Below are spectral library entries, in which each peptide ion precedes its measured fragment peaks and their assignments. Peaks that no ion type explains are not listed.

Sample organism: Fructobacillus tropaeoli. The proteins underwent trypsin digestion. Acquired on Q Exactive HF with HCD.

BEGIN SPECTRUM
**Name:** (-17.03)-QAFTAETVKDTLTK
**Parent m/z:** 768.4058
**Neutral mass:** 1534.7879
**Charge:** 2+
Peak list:
m=72.081 h=43 imm V
m=74.061 h=23 imm T
m=84.045 h=6 a1
m=84.081 h=27 imm K-NH3
m=86.097 h=100 imm L/I
m=101.071 h=10 imm Q
m=102.055 h=4 imm E
m=120.081 h=72 imm F
m=129.103 h=41 y1-H2O
m=130.086 h=15 y1-NH3
m=145.098 h=4 int(TA-CO)
m=147.113 h=36 y1
m=155.081 h=6 a2
m=173.092 h=8 int(TA)
m=183.113 h=3 int(TV-H2O)
m=187.145 h=6 int(TL-CO)
m=197.129 h=4 int(TL-H2O)
m=201.087 h=4 int(AE)
m=201.123 h=5 int(TV)
m=215.140 h=6 int(TL)
m=219.112 h=5 int(AF)
m=221.128 h=12 int(FT-CO)
m=230.150 h=7 y2-H2O
m=231.115 h=5 int(FT-H2O)
m=248.161 h=33 y2
m=249.124 h=7 int(FT)
m=330.145 h=11 b3
m=361.241 h=4 y3
m=413.181 h=37 b4-H2O
m=431.192 h=22 b4
m=462.289 h=10 y4
m=484.220 h=20 b5-H2O
m=502.230 h=5 b5
m=559.304 h=3 y5-H2O
m=577.319 h=8 y5
m=705.413 h=4 y6
END SPECTRUM
Estimated probability: 0.90

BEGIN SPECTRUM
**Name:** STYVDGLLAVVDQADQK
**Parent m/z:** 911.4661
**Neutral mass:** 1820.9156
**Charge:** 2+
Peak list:
m=72.081 h=13 imm V
m=84.081 h=5 imm K-NH3
m=86.097 h=36 imm L/I
m=101.071 h=6 imm Q
m=129.103 h=11 y1-H2O
m=136.076 h=100 imm Y
m=147.113 h=8 y1
m=161.092 h=5 a2
m=171.076 h=6 b2-H2O
m=171.113 h=6 int(GL)
m=189.086 h=6 b2
m=235.144 h=17 int(YV-CO)
m=257.159 h=5 y2-H2O
m=258.146 h=15 y2-NH3
m=263.140 h=9 int(YV)
m=275.173 h=19 y2
m=286.140 h=15 int(DGL)
m=315.131 h=4 int(DQA)
m=334.139 h=62 b3-H2O
m=352.149 h=23 b3
m=378.165 h=14 int(YVD)
m=385.207 h=4 int(VDGL)
m=390.197 h=16 y3
m=399.226 h=4 int(DGLL)
m=423.226 h=5 a4
m=451.220 h=5 b4
m=461.233 h=14 y4
m=589.294 h=11 y5
m=605.255 h=3 b6-H2O
m=704.317 h=11 y6
m=803.389 h=7 y7
END SPECTRUM
Estimated probability: 0.99

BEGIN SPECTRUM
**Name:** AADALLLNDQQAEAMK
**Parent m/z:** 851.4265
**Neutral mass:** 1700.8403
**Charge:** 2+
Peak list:
m=84.044 h=4 imm E-H2O
m=84.081 h=10 imm K-NH3
m=86.097 h=56 imm L/I
m=87.056 h=2 imm N
m=101.071 h=9 imm Q
m=102.055 h=3 imm E
m=104.053 h=3 imm M
m=115.087 h=10 a2
m=129.102 h=13 y1-H2O
m=130.086 h=11 y1-NH3
m=143.081 h=28 b2
m=147.112 h=29 y1
m=157.133 h=12 int(AL-CO)
m=159.077 h=4 int(AD-CO)
m=185.128 h=31 int(AL)
m=187.070 h=11 int(AD)
m=199.180 h=10 int(LL-CO)
m=200.102 h=3 int(QA)
m=201.086 h=4 int(AE)
m=227.175 h=12 int(LL)
m=230.113 h=11 a3
m=240.097 h=3 b3-H2O
m=244.091 h=5 int(DQ)
m=257.124 h=2 int(QQ)
m=258.108 h=100 b3
m=278.152 h=20 y2
m=298.211 h=20 int(ALL)
m=300.154 h=29 int(DAL)
m=301.151 h=25 a4
m=311.137 h=3 b4-H2O
m=329.144 h=82 b4
m=349.189 h=27 y3
m=358.135 h=4 int(NDQ)
m=371.191 h=45 int(ADAL)
m=413.239 h=13 int(DALL)
m=414.233 h=42 a5
m=424.219 h=8 b5-H2O
m=442.228 h=70 b5
m=460.222 h=3 y4-H2O
m=478.231 h=19 y4
m=486.193 h=5 int(NDQQ)
m=527.317 h=11 a6
m=537.304 h=4 b6-H2O
m=549.269 h=17 y5
m=555.313 h=23 b6
m=660.300 h=3 y6-NH3
m=677.322 h=6 y6
m=788.356 h=3 y7-NH3
m=805.380 h=3 y7
END SPECTRUM
Estimated probability: 0.99